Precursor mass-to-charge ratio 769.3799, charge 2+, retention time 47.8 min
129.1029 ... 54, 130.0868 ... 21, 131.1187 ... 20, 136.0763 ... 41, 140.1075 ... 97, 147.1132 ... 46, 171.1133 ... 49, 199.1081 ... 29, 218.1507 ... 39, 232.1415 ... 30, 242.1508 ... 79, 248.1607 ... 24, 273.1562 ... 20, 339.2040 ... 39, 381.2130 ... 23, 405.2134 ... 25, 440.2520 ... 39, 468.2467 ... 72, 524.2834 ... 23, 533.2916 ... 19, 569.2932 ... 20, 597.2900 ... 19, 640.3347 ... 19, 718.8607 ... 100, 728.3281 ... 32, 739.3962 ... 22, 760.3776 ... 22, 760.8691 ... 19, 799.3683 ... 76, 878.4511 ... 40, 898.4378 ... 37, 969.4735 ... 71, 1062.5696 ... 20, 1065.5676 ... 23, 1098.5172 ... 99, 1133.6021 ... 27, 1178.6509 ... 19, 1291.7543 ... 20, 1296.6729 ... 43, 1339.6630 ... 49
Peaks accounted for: 147.11 (y1 +K); 218.15 (y2 +A); 381.21 (y3 +Y); 468.25 (y4 +S); 597.29 (y5 +E); 728.33 (y6 +M); 799.37 (y7 +A); 898.44 (y8 +V); 969.47 (y9 +A); 1098.52 (y10 +E); 1339.66 (y12 +GK[Propionyl]); 718.86 (y13 2+ +P); 199.11 (b2 +TP); 440.25 (b4 +GK[Propionyl]); 569.29 (b5 +E); 640.33 (b6 +A); 739.40 (b7 +V); 129.10 (y1-H2O); 130.09 (y1-NH3); 171.11 (a2); 760.38 (precursor-H2O 2+); 760.87 (precursor-NH3 2+); 242.15 (int. GK[Propionyl]); 339.20 (int. PGK[Propionyl]); 136.08 (imm(Y))
Peptide candidates:
1) TPGK[Propionyl]EAVAMESYAK (prob. 85%)
Error: -2.7 ppm
Cleavages seen: 12 of 13
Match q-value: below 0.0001
Protein match: T-complex protein 1 subunit beta (CCT2, P78371)

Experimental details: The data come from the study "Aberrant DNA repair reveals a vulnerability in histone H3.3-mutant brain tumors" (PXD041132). The biological material was derived from Homo sapiens. The sample: strain: U2OS; material: cells (histone gel bands from total extract). Peptides were generated by digestion with trypsin. Which instrument and fragmentation? Q Exactive HF and HCD.